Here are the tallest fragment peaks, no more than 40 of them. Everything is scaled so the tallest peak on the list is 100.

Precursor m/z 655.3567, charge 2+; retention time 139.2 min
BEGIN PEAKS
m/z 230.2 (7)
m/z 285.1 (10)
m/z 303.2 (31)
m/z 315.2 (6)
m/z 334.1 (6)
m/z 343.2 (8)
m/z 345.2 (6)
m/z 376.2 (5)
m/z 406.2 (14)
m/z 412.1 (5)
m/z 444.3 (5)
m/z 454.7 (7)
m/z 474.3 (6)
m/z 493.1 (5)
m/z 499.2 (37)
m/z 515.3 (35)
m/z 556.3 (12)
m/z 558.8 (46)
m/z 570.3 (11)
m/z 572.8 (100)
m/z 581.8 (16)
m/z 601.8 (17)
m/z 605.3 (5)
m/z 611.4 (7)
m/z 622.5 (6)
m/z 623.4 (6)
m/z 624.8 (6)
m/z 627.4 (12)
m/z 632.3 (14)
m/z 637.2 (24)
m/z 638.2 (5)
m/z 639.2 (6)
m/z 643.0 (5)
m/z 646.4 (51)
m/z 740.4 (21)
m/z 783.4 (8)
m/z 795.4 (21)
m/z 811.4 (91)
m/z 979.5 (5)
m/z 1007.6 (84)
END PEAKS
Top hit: (+229.16)-DVAPQAPVHF (confident)
Precursor mass error: -3.1 ppm | Neutral mass: 1308.699 Da | Stretches of unproven order: P4-Q5, P7-V8
Interpreted peaks:
- y2-18, 285.1
- y2, 303.2
- b1, 345.2
- b2, 444.3
- y4, 499.2
- b3, 515.3
- y5, 570.3
- b9^2, 572.8
- precursor-18^2, 646.4
- b5, 740.4
- a6, 783.4
- y7, 795.4
- b6, 811.4
- a8, 979.5
- b8, 1007.6

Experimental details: Sample: Rattus norvegicus. Peptides were produced with trypsin as the protease. For these measurements the instrument was Orbitrap Fusion Lumos and fragmentation was done by CID. The fragment scans are low resolution (about ±0.5 m/z).